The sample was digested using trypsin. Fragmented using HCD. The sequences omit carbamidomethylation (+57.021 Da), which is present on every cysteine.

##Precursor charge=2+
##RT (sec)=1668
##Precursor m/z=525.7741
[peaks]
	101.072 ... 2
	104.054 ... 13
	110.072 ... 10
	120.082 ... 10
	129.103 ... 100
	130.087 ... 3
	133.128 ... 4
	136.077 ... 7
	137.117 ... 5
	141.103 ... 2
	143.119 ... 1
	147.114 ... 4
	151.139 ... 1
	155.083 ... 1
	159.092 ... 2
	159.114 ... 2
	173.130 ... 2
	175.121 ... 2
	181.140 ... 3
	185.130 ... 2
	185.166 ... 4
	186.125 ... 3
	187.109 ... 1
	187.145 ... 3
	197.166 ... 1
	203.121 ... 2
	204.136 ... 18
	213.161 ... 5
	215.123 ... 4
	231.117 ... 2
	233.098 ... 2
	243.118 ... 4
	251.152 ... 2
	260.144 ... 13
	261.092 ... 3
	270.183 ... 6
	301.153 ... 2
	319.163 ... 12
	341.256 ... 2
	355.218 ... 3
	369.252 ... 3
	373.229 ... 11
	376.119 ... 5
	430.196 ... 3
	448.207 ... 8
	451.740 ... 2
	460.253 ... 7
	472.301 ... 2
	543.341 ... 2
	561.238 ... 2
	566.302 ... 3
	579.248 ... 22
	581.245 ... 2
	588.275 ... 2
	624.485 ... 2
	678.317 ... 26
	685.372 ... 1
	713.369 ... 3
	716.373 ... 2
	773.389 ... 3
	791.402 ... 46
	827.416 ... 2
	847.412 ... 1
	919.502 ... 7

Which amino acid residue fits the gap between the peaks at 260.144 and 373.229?
Between the peaks lies a gap of 113.085, matching leucine or isoleucine (L/I), for which the residue mass is 113.084.

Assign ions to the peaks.
  104.054 imm M
  129.103 y1-H2O
  130.087 y1-NH3
  147.114 y1
  185.166 int. LV-CO
  186.125 y2-H2O
  187.109 y2-NH3
  203.121 int. VM-CO
  204.136 y2
  213.161 int. LV
  231.117 int. VM
  233.098 int. ME-CO
  243.118 b2-NH3
  260.144 b2
  261.092 int. ME
  301.153 y3-H2O
  319.163 y3
  341.256 int. KLV
  355.218 b3-H2O
  373.229 b3
  376.119 int. MED
  430.196 y4-H2O
  448.207 y4
  451.740 y8-NH3++
  460.253 y8++
  472.301 b4
  561.238 y5-H2O
  579.248 y5
  678.317 y6
  773.389 y7-H2O
  791.402 y7
  847.412 b7
  919.502 y8

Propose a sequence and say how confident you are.
MKLVMEDGK - 0.99

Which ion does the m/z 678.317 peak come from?
The ion observed at m/z 678.317 is y6. It represents the last 6 residues (VMEDGK), charge 1+.

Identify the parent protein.
Glutamine--tRNA ligase (QARS1, P47897), residues 404 to 412.